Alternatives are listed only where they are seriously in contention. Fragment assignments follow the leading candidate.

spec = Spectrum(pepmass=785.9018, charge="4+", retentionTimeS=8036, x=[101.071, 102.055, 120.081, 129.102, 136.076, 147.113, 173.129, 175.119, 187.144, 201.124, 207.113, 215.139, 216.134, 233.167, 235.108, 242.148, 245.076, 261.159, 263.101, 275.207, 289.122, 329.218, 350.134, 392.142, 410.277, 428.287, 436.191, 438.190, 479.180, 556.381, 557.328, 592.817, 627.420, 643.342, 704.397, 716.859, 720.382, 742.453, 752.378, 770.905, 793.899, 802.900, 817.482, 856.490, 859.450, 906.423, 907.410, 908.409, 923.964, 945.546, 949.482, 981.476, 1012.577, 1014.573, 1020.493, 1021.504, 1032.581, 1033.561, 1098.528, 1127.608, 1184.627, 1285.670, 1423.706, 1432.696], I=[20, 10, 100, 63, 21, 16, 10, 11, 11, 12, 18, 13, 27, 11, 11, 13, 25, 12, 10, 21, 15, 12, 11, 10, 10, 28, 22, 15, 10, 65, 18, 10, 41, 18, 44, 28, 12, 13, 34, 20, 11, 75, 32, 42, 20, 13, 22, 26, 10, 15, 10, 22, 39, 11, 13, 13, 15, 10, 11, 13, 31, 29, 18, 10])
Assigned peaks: 147.113 -> y1, 275.207 -> y2, 556.381 -> y5, 627.420 -> y6, 742.453 -> y7, 856.490 -> y8, 1012.577 -> y10, 1127.608 -> y11, 1184.627 -> y12, 592.817 -> y12++, 1285.670 -> y13, 643.342 -> y13++, 1432.696 -> y14, 716.859 -> y14++, 752.378 -> y15++, 802.900 -> y16++, 859.450 -> y17++, 923.964 -> y18++, 981.476 -> y19++, 1098.528 -> y21++, 216.134 -> b2, 329.218 -> b3, 428.287 -> b4, 557.328 -> b5, 704.397 -> b6, 817.482 -> b7, 945.546 -> b8, 1032.581 -> b9, 1423.706 -> b12, 129.102 -> y1-H2O, 720.382 -> y15-CH4SO++, 770.905 -> y16-CH4SO++, 793.899 -> y16-H2O++, 949.482 -> y19-CH4SO++, 410.277 -> b4-H2O, 187.144 -> int. IT-CO, 207.113 -> int. SF-CO, 215.139 -> int. IT, 233.167 -> int. FL-CO, 235.108 -> int. SF, 242.148 -> int. LQ, 245.076 -> int. DE, 261.159 -> int. FL, 263.101 -> int. FD, 350.134 -> int. SFD, 392.142 -> int. FDE, 479.180 -> int. SFDE, 101.071 -> Q immonium, 102.055 -> E immonium, 120.081 -> F immonium
Leading candidate: SKIVEFLQSFDEITAM(ox)TGDGVNDAPALKK (prob. 0.99)
PTMs: oxidation on M16 | Calculated monoisotopic mass: 3139.5747 Da | Share of listed intensity explained: 84% | Protein's organism: Mus musculus

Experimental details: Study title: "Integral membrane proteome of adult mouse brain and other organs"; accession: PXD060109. The sample is from Mus musculus. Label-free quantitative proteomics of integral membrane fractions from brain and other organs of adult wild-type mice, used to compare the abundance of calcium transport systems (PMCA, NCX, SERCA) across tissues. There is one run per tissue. The sample: genotype: wild type; material: heart; extract: integral membrane fraction (carbonate-extracted); time: adult. Enzymatic digestion was performed using trypsin.